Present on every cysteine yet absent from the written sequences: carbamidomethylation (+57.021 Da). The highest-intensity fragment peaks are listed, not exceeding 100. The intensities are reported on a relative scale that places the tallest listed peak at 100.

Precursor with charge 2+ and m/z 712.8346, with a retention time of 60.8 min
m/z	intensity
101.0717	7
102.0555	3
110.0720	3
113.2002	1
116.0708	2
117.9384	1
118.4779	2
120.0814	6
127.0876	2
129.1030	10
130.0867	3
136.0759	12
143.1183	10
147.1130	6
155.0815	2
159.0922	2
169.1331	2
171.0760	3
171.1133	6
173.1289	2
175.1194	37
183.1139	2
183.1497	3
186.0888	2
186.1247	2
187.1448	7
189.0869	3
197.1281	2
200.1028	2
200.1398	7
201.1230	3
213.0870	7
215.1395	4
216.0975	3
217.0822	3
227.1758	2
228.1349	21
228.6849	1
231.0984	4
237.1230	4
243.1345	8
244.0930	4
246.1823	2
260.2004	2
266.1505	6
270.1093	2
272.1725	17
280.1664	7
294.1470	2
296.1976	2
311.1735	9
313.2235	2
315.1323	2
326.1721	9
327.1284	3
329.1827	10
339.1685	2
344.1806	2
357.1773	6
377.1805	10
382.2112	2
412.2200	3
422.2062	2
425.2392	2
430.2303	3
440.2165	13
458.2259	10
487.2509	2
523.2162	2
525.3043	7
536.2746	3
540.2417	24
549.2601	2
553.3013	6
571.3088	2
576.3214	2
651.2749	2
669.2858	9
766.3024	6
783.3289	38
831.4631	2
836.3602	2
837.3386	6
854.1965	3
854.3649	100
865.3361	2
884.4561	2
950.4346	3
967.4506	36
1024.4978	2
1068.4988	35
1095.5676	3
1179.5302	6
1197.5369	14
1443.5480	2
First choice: GGIETIANEYSDR
Confidence in the match: 0.99
Mods: none
Molecular formula: C59H93N17O24
Error: -2.3 ppm
Backbone bonds with an ion: 9 of 12
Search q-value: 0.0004
Measured neutral mass: 1423.655 Da
Residues the ladder does not order: G1-I3, S11-D12
Annotated peaks: y1+ = 175.1194, y3+ = 377.1805, y4+ = 540.2417, y5+ = 669.2858, y6+ = 783.3289, y7+ = 854.3649, y8+ = 967.4506, y9+ = 1068.4988, y10+ = 1197.5369, b3+ = 228.1349, b4+ = 357.1773, b5+ = 458.2259, b6+ = 571.3088, y4-NH3+ = 523.2162, y5-H2O+ = 651.2749, y6-NH3+ = 766.3024, y7-H2O+ = 836.3602, y7-NH3+ = 837.3386, y10-H2O+ = 1179.5302, b4-H2O+ = 339.1685, b5-H2O+ = 440.2165, b6-H2O+ = 553.3013, a3+ = 200.1398, a4+ = 329.1827, a5+ = 430.2303, internal-GI-CO = 143.1183, internal-GI = 171.1133, internal-AN = 186.0888, internal-TI-CO = 187.1448, internal-TI-H2O = 197.1281, internal-ET-H2O = 213.0870, internal-TI = 215.1395, internal-NE-CO = 216.0975, internal-ET = 231.0984, internal-IE = 243.1345, internal-NE = 244.0930, internal-ANE = 315.1323, internal-IET-H2O = 326.1721, internal-IET = 344.1806, imm E = 102.0555, imm Y = 136.0759

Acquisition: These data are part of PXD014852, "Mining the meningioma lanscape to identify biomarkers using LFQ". The biological material was derived from Homo sapiens. Peptides were generated by digestion with trypsin. How were the spectra acquired? On Q Exactive, using HCD.